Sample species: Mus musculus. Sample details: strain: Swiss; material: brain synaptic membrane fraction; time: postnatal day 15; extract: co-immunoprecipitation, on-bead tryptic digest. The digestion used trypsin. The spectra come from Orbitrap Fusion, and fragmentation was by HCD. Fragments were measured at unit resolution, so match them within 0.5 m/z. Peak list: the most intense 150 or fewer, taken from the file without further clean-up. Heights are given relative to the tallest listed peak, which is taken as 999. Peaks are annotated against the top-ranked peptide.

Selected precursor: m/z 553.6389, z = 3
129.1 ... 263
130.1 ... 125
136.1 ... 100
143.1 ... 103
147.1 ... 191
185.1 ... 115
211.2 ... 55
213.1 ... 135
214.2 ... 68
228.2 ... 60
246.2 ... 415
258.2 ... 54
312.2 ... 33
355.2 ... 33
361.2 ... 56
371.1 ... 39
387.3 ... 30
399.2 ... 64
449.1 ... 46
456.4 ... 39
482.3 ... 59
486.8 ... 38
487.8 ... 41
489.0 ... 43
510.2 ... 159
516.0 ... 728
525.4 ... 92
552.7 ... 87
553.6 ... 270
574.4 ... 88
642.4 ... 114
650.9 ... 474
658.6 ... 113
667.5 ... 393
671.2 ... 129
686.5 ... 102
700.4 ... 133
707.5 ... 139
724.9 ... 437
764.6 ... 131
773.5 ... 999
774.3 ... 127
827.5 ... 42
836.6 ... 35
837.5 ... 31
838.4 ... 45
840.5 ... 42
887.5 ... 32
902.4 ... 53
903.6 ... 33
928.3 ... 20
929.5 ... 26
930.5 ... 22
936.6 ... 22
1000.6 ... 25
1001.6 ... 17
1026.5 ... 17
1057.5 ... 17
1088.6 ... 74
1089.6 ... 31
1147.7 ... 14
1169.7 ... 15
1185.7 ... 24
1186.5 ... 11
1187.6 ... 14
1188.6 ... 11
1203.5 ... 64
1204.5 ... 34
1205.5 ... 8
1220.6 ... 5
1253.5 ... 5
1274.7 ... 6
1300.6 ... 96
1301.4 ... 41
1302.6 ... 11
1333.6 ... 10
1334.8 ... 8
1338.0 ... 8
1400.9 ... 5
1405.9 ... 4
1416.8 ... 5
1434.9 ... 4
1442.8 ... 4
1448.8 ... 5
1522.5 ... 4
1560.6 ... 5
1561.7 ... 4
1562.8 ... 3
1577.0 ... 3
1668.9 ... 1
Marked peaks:
* 147.1 = y1
* 246.2 = y2
* 361.2 = y3
* 887.5 = y7
* 1000.6 = y8
* 1147.7 = y9
* 574.4 = y9 2+
* 667.5 = y10 2+
* 1448.8 = y11
* 724.9 = y11 2+
* 516.0 = y12 3+
* 211.2 = b2
* 707.5 = b11 2+
* 129.1 = y1-H2O
* 228.2 = y2-H2O
* 658.6 = y10-H2O 2+
* 764.6 = y12-H2O 2+
* 510.2 = y12-H2O 3+
* 773.5 = y6 or y12 2+
* 1001.6 = y8 isotope
Peptide matches:
* IPDWFLNRQKDVK, near certain
Molecular formula: C77H119N21O20
Theoretical neutral mass: 1657.8940 Da
Precursor error: +0.5 ppm
Share of listed intensity explained: 54%
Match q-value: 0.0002
Order not fixed by the main ion series: N7-K10